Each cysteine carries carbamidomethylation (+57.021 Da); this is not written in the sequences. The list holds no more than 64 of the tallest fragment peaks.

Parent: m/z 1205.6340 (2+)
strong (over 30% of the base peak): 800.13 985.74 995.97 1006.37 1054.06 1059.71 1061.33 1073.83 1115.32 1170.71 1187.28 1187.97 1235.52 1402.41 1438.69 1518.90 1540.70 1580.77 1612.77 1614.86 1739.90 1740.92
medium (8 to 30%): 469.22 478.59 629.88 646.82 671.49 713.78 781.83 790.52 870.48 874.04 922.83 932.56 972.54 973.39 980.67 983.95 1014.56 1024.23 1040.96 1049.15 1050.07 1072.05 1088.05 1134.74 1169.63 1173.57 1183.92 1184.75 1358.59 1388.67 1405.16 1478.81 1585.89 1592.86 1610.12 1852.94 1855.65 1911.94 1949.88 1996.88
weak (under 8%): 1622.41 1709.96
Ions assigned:
972.54	y10
1170.71	y12 +VV
1585.89	y17
1739.90	y19 +PG
870.48	y19^2
1852.94	y20 +I
1049.15	y22^2 +PF
671.49	b6
1438.69	b15
1709.96	b18 +TAV
1592.86	b17-H2O
1740.92	y19+i
ID: AELPFIPGSEAAGVVTAVGPGVTDR, probability 0.90
Calculated mass: 2409.2540 Da
Mass error: -0.2 ppm
Explained intensity: 22%
Protein: Probable quinone oxidoreductase (KP509_16G055800, A0A8T2T4R8)
Residues: 100-124
Species: Ceratopteris richardii
Measured neutral mass: 2409.253 Da

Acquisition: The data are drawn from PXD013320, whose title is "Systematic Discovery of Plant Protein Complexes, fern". Source organism: Ceratopteris richardii. Sample details: run type: fraction series; material: frond extract; extract: native extract, size exclusion chromatography. Digestion was done with trypsin. Measurements were performed with Orbitrap Fusion as the instrument. Expect fragment mass errors of up to 0.5 m/z.